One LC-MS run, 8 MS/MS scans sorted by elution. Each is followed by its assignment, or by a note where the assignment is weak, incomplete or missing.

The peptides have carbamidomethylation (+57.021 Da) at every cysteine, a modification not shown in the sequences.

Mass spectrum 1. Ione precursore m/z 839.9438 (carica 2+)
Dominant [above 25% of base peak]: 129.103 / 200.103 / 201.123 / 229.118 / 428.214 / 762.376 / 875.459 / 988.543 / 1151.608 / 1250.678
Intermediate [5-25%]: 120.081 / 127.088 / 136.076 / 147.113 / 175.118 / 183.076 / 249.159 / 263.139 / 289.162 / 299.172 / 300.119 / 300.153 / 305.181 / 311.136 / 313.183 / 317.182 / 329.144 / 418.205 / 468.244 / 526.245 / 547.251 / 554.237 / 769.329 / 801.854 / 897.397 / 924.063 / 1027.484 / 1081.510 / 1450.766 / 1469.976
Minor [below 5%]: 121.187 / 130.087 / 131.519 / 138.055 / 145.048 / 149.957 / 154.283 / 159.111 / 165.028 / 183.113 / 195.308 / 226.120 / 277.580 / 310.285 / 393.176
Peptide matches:
- VEAQVYILSKEEGGR isolated at M+1 | high
Calculated monoisotopic mass: 1676.8733 Da; Species: Homo sapiens; Order not shown by the fragments: V1-E2, S9-K10
Fragment ions: 136.076 imm(Y), 175.118 y1+, 200.103 int(AQ), 201.123 a2+, 229.118 b2+, 263.139 int(VY), 289.162 y3+, 299.172 int(AQV), 300.153 b3+, 311.136 int(EAQ-H2O), 329.144 int(EAQ), 418.205 y4+, 428.214 b4+, 547.251 y5+, 762.376 y7+, 875.459 y8+, 988.543 y9+, 1151.608 y10+, 1250.678 y11+

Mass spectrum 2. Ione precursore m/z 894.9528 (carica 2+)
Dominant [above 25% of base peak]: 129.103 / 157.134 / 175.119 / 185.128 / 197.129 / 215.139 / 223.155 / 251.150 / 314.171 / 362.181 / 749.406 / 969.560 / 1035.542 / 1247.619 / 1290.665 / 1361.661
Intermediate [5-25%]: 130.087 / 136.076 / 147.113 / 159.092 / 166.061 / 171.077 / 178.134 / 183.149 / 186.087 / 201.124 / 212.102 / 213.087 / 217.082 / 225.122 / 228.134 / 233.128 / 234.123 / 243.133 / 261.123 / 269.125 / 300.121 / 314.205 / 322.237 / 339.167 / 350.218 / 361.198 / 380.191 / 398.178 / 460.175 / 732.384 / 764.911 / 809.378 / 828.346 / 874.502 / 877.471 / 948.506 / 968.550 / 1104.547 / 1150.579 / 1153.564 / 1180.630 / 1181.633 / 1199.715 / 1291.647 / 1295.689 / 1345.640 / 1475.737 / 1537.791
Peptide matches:
- AIEINPDSAQPYKWR isolated at M+1 | low
- AIEIN[Deamidated]PDSAQPYKWR | very low
The extra dalton could be deamidation or an isotope peak.
Fragment ions (best match): 136.076 imm(Y), 157.134 a2+, 159.092 imm(W), 175.119 y1+, 185.128 b2+, 212.102 int(NP), 213.087 int(PD), 215.139 int(IE-CO), 225.122 int(IE-H2O), 228.134 int(IN), 233.128 int(PY-CO), 243.133 int(IE), 261.123 int(PY), 300.121 int(PDS), 314.171 b3+, 361.198 y2+, 732.384 y5-NH3+, 749.406 y5+, 877.471 y6+, 948.506 y7+, 1035.542 y8+, 1150.579 y9+, 1247.619 y10+, 1361.661 y11+

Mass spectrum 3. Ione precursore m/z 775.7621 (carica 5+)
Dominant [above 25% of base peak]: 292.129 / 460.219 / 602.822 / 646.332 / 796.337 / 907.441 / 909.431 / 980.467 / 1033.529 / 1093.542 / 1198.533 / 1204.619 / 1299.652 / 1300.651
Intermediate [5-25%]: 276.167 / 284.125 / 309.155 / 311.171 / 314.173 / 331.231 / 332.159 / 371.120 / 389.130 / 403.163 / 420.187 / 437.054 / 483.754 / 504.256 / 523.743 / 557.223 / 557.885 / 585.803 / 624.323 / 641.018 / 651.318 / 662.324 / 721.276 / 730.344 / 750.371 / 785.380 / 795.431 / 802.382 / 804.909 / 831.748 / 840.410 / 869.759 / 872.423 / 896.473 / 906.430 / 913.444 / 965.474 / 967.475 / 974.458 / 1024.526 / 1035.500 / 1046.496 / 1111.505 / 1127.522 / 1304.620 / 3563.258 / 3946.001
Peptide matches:
- GESDPAYQQYQDAANNLREDYKFHHTFSTEIAK isolated at M+1 | moderate
- GESDPAYQQYQDAAN[Deamidated]NLREDYKFHHTFSTEIAK | very low
- GESDPAYQQYQDAANN[Deamidated]LREDYKFHHTFSTEIAK | very low
Species: Homo sapiens
Fragment ions (best match): 284.125 int(DPA), 314.173 int(EIA), 331.231 y3+, 332.159 int(PAY), 371.120 b4-H2O+, 389.130 b4+, 420.187 int(YQQ), 460.219 int(PAYQ), 557.223 b6+, 585.803 y10++, 795.431 y7+, 804.909 y13++, 869.759 y22+++, 896.473 y8+, 1033.529 y9+, 1299.652 y11-H2O+, 1300.651 y11-NH3+

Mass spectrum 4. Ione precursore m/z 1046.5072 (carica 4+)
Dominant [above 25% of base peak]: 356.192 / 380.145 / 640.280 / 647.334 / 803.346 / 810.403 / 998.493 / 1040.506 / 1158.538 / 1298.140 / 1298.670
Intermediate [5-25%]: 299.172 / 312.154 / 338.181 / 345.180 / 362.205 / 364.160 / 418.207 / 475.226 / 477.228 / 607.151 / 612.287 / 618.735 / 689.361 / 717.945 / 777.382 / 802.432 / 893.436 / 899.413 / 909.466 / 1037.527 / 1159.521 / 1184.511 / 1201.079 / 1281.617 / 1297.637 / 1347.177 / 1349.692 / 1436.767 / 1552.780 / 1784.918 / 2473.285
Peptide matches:
- GPSRYGPQ[Deamidated]YGHPPPPPPPPEYGPHADSPVLMVYGLDQSK | low
- GPSRYGPQYGHPPPPPPPPEYGPHADSPVLMVYGLDQSK isolated at M+1 | very low
The extra dalton could be deamidation or an isotope peak.
Fragment ions (best match): 345.180 y3-NH3+, 362.205 y3+, 477.228 y4+, 647.334 y6+, 810.403 y7+, 909.466 y8+, 1040.506 y9+, 1184.511 b11-NH3+, 1297.637 y24++, 1298.140 y24++ isotope, 1349.692 y12+, 1436.767 y13+

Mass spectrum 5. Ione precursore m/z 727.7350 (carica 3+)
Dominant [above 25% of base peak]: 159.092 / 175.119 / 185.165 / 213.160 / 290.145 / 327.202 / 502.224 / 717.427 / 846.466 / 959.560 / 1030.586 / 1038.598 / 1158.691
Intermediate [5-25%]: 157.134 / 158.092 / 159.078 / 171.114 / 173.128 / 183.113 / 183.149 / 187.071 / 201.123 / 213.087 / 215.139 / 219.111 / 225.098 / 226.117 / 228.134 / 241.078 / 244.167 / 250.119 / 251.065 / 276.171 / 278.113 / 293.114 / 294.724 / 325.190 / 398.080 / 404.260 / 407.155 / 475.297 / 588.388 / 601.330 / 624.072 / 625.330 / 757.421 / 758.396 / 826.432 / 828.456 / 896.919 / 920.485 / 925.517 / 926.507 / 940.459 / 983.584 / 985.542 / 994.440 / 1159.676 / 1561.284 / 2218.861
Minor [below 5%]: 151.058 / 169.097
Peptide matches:
- VINYEEFKKALEELATKR | very high
Calculated monoisotopic mass: 2180.1841 Da; Species: Homo sapiens; Order not shown by the fragments: V1-I2, Y4-K8, T16-K17
Fragment ions: 158.092 y1-NH3+, 175.119 y1+, 185.165 a2+, 213.160 b2+, 228.134 int(IN), 250.119 int(NY-CO), 276.171 int(FK), 278.113 int(NY), 293.114 int(YE), 327.202 b3+, 404.260 y3+, 407.155 int(NYE), 475.297 y4+, 588.388 y5+, 717.427 y6+, 828.456 y7-H2O+, 846.466 y7+, 959.560 y8+, 1030.586 y9+, 1158.691 y10+

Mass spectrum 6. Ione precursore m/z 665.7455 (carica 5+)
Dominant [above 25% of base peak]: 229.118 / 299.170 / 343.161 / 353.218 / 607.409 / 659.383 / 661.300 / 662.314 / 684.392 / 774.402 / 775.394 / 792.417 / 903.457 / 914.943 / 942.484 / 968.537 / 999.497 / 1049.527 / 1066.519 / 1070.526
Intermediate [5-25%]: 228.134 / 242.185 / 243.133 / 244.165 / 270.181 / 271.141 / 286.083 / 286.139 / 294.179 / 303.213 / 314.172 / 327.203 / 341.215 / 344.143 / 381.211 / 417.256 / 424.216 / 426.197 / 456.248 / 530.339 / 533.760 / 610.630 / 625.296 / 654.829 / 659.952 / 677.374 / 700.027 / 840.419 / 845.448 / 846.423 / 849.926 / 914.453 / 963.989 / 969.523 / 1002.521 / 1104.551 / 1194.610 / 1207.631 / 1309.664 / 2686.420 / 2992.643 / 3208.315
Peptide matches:
- LKLEAELGNMQGLVEDFKNKYEDEINKR isolated at M+1 | high
Calculated monoisotopic mass: 3322.6867 Da; Species: Homo sapiens; Order not shown by the fragments: L1-K2, L3-E6, L7-N9, M10-L13, F17-K18, K27-R28
Fragment ions: 242.185 b2+, 270.181 int(GLV), 299.170 int(QGL), 303.213 y2+, 314.172 int(LEA), 344.143 int(VED), 417.256 y3+, 530.339 y4+, 533.760 y8++, 654.829 y10++, 659.383 y5+, 684.392 b6+, 774.402 y6+, 792.417 y12++, 849.926 y13++, 903.457 y7+, 914.453 y14++, 963.989 y15++, 968.537 b9+, 1066.519 y8+, 1104.551 y18-NH3++, 1194.610 y9+

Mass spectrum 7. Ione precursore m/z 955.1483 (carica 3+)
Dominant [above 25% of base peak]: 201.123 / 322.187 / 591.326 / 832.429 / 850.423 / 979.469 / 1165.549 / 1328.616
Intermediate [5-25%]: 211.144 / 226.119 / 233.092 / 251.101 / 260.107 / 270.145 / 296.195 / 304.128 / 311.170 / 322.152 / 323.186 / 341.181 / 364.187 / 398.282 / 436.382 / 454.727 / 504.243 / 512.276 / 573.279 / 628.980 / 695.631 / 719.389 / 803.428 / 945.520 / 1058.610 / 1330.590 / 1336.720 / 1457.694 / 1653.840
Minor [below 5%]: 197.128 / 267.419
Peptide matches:
- SLYSAISLFNNPVKYWEMQPATFR isolated at M+1 | high
Calculated monoisotopic mass: 2861.4211 Da; Species: Homo sapiens; Order not shown by the fragments: S1-L2, S4-K14, P20-T22, F23-R24
Fragment ions: 197.128 int(PV), 201.123 b2+, 226.119 int(QP), 233.092 int(YS-H2O), 251.101 int(YS), 260.107 int(MQ), 270.145 int(PAT), 311.170 int(NPV), 322.187 y2+, 364.187 b3+, 504.243 b5-H2O+, 591.326 y5+, 719.389 y6+, 832.429 y7-H2O+, 850.423 y7+, 979.469 y8+, 1165.549 y9+, 1328.616 y10+

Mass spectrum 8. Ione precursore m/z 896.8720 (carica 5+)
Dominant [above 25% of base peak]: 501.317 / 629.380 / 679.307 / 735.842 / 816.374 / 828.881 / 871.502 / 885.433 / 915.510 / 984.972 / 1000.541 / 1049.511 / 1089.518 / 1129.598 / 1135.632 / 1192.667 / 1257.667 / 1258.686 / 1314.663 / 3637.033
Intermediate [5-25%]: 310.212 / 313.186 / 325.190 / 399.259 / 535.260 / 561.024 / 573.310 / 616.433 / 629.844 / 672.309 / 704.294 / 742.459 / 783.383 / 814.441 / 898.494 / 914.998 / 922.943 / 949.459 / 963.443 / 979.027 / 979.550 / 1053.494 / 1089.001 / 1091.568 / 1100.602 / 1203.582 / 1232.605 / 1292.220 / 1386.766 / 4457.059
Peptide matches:
- KLEGDASDFHEQIADLQAQIAELKMQLAKKEEELQAALAR isolated at M+1 | low
- KLEGDASDFHEQIADLQAQIAELKMQ[Deamidated]LAKKEEELQAALAR | very low
- KLEGDASDFHEQIADLQAQ[Deamidated]IAELKMQLAKKEEELQAALAR | very low
Species: Homo sapiens
Fragment ions (best match): 313.186 int(QIA), 501.317 y5+, 629.380 y6+, 679.307 b12++, 735.842 b13++, 742.459 y7+, 816.374 b8+, 828.881 b15++, 871.502 y8+, 885.433 b16++, 914.998 y16++, 949.459 b17++, 963.443 b9+, 984.972 b18++, 1000.541 y9+, 1129.598 y10+, 1135.632 y20++, 1257.667 y11+

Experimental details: This sample is of Homo sapiens origin. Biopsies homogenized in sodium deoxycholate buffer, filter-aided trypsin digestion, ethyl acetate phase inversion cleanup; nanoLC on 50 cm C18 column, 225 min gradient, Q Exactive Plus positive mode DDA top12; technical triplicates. Conditions of this sample: material: colon mucosa biopsy; clinical group: rheumatoid arthritis, gastrointestinal healthy; method: label-free LC-MS/MS, Q Exactive Plus, positive DDA. The proteins underwent trypsin digestion. Fragmentation mode: HCD.